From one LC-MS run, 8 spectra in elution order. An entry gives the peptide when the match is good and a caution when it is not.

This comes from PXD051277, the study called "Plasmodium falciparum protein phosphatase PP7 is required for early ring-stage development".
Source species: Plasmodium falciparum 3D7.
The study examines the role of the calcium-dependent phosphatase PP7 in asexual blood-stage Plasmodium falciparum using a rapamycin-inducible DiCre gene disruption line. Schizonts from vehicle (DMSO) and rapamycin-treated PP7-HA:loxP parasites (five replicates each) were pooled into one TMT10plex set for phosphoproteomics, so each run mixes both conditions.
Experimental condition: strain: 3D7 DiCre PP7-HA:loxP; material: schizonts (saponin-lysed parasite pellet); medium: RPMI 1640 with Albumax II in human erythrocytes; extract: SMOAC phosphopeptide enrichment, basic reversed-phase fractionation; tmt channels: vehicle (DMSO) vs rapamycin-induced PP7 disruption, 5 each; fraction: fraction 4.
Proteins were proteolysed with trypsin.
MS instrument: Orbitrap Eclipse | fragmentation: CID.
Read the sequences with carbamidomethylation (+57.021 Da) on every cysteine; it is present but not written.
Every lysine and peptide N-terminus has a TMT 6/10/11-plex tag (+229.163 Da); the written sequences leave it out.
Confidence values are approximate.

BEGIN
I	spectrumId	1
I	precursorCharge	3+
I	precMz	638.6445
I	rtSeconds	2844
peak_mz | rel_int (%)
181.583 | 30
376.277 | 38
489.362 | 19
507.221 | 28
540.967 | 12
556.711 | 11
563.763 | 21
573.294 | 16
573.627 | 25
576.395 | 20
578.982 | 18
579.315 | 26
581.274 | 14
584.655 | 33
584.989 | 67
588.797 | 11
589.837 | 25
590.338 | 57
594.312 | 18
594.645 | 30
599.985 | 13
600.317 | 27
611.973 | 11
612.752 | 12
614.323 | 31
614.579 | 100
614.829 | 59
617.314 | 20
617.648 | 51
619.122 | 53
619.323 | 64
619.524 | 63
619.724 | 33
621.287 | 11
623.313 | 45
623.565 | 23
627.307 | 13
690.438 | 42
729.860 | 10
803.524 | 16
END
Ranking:
  M(ox)NSS(ph)DHNLNSLK (prob. 0.50)
  M(ox)NS(ph)SDHNLNSLK (prob. 0.35)
The doubt is over which residue is modified.
Peaks accounted for, taking the likeliest candidate: 376.277 -> y1; 489.362 -> y2; 507.221 -> b7-H3PO4²⁺; 563.763 -> b8-H3PO4²⁺; 576.395 -> y3; 612.752 -> b8²⁺; 617.314 -> p-CH4SO³⁺; 690.438 -> y4; 803.524 -> y5

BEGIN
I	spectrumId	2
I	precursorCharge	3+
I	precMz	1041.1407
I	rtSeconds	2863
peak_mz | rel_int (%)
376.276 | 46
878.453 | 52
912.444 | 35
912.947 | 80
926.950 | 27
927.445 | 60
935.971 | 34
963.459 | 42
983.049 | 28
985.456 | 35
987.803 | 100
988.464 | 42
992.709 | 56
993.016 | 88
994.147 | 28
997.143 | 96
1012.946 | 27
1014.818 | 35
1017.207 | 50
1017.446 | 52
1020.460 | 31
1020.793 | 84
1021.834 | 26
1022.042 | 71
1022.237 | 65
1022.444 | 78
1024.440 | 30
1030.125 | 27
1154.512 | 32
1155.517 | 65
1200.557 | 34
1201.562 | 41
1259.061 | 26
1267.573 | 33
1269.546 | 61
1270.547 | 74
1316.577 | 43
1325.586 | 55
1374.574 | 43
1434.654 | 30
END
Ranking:
  NTTSYENDDKNT(ph)TSYENDDK (prob. 0.55)
Peaks accounted for: 376.276 -> y1; 912.444 -> b12-H3PO4²⁺; 926.950 -> y11²⁺; 1154.512 -> b8; 1200.557 -> y8; 1201.562 -> y8 isotope; 1269.546 -> b9; 1270.547 -> b9 isotope

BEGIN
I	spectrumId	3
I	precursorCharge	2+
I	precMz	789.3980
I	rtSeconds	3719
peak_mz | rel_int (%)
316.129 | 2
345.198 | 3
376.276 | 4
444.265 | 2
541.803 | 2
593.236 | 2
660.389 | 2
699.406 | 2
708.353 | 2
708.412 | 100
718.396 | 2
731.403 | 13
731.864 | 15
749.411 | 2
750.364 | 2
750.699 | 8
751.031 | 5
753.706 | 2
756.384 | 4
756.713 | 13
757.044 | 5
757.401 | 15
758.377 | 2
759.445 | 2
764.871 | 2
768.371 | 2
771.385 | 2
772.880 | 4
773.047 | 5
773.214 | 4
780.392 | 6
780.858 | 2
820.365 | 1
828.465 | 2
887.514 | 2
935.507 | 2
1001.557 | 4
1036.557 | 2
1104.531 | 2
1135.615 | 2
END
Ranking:
  DVTTLS(ph)M(ox)EK (prob. 0.85)
Peaks accounted for: 345.198 -> b1; 376.276 -> y1; 444.265 -> b2; 757.401 -> p-CH4SO²⁺; 759.445 -> b5; 780.392 -> p-H2O²⁺; 828.465 -> b6-H3PO4; 935.507 -> y6-H3PO4; 1036.557 -> y7-H3PO4; 1104.531 -> b8-H3PO4; 1135.615 -> y8-H3PO4

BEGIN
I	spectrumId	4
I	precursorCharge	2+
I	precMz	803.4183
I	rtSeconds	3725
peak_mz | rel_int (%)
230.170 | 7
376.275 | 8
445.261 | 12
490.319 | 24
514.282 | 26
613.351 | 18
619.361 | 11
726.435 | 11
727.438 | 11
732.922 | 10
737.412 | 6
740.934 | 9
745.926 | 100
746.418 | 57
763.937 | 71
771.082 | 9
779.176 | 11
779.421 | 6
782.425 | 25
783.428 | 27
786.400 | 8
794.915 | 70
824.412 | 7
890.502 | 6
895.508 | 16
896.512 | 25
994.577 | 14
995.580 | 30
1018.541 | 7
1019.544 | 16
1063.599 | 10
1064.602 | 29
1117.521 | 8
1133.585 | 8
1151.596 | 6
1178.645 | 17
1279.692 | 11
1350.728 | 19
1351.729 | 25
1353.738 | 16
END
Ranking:
  TNS(ph)VIYENK (prob. 0.99)
Peaks accounted for: 230.170 -> whole tag; 376.275 -> y1; 445.261 -> b2; 490.319 -> y2; 514.282 -> b3-H3PO4; 613.351 -> b4-H3PO4; 619.361 -> y3; 726.435 -> b5-H3PO4; 782.425 -> y4; 824.412 -> b5; 895.508 -> y5; 994.577 -> y6; 1018.541 -> b7-H3PO4; 1063.599 -> y7-H3PO4

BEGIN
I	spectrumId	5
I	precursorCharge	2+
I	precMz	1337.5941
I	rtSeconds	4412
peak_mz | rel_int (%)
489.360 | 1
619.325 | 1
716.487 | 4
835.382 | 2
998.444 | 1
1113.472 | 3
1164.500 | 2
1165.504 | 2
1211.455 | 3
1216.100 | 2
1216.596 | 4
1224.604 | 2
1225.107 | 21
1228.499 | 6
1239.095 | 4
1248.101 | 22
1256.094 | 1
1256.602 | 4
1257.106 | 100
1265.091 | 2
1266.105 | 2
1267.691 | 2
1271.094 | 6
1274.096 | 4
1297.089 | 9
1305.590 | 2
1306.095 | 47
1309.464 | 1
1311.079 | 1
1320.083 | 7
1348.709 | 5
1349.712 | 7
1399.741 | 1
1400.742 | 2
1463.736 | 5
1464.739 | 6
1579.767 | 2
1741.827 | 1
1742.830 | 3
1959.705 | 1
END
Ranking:
  SSTNM(ox)S(ph)YDDNQNM(ox)EGGLLK (prob. 0.85)
Peaks accounted for: 489.360 -> y2; 619.325 -> b4; 716.487 -> y5; 835.382 -> b6-H3PO4; 998.444 -> b7-H3PO4; 1113.472 -> b8-H3PO4; 1211.455 -> b8; 1228.499 -> b9-H3PO4; 1305.590 -> p-CH4SO²⁺; 1348.709 -> y10; 1349.712 -> y10 isotope; 1399.741 -> y11-CH4SO; 1400.742 -> y11-CH4SO isotope; 1463.736 -> y11; 1464.739 -> y11 isotope; 1741.827 -> y13; 1742.830 -> y13 isotope

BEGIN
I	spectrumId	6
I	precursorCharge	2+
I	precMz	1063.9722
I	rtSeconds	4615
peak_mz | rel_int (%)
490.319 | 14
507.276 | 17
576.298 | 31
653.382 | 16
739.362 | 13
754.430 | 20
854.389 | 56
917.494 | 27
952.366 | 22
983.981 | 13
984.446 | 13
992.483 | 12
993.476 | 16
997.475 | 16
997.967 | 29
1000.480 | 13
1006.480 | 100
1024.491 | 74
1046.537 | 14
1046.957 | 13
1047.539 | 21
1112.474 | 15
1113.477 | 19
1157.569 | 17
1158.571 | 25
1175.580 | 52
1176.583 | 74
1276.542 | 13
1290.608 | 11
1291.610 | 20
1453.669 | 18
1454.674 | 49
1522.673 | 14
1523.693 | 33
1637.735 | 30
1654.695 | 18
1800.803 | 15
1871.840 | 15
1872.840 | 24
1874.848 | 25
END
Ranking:
  YNS(ph)YDEEYTYNK (prob. 0.99)
Peaks accounted for: 490.319 -> y2; 507.276 -> b2; 576.298 -> b3-H3PO4; 653.382 -> y3; 739.362 -> b4-H3PO4; 754.430 -> y4; 854.389 -> b5-H3PO4; 917.494 -> y5; 952.366 -> b5; 1046.537 -> y6; 1112.474 -> b7-H3PO4; 1113.477 -> b7-H3PO4 isotope; 1157.569 -> y7-H2O; 1175.580 -> y7; 1176.583 -> y7 isotope; 1290.608 -> y8; 1453.669 -> y9

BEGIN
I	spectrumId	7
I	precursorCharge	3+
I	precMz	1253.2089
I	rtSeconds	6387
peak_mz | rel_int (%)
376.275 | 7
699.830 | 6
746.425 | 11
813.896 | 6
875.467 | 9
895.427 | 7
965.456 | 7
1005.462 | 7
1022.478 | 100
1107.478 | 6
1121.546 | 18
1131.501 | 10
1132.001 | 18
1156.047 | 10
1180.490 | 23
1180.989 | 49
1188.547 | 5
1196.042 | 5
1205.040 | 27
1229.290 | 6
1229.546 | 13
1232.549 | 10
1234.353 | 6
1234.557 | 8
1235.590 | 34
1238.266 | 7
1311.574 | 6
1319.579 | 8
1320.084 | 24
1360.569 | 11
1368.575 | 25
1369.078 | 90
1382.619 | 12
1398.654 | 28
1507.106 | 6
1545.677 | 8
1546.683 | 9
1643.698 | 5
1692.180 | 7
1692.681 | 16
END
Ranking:
  NSTTIENM(ox)DMYS(ph)QEYNIYNVGCEDNAK (prob. 0.70)
  NSTTIENMDM(ox)YS(ph)QEYNIYNVGCEDNAK (prob. 0.15)
The doubt is over which residue is modified.
Peaks accounted for, taking the likeliest candidate: 376.275 -> y1; 699.830 -> y10²⁺; 746.425 -> b5; 875.467 -> b6; 965.456 -> y6; 1022.478 -> y7; 1121.546 -> y8; 1205.040 -> y18-H3PO4²⁺; 1234.557 -> b9-NH3; 1235.590 -> y9; 1382.619 -> b10; 1398.654 -> y10; 1545.677 -> b11; 1546.683 -> b11 isotope

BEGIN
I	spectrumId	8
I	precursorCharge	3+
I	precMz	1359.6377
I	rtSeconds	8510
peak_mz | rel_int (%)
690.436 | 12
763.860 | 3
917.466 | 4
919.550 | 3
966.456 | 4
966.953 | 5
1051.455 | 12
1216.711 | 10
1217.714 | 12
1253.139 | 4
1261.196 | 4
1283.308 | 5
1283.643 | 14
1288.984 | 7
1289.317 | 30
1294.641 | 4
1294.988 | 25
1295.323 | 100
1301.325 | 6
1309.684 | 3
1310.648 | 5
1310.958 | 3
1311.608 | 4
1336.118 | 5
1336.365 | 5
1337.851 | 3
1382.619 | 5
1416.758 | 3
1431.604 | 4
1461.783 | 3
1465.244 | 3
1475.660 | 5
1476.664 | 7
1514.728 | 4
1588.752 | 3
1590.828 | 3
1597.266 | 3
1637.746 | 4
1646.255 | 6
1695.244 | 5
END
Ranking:
  NGYEENDNNT(ph)LKYNS(ph)IEEDANILDNSLK (prob. 0.50)
  NGYEENDNNTLKY(ph)NS(ph)IEEDANILDNSLK (prob. 0.05)
The doubt is over which residue is modified.
Peaks accounted for, taking the likeliest candidate: 690.436 -> y4; 1051.455 -> b7; 1216.711 -> y9; 1217.714 -> y9 isotope; 1475.660 -> b11-H3PO4; 1476.664 -> b11-H3PO4 isotope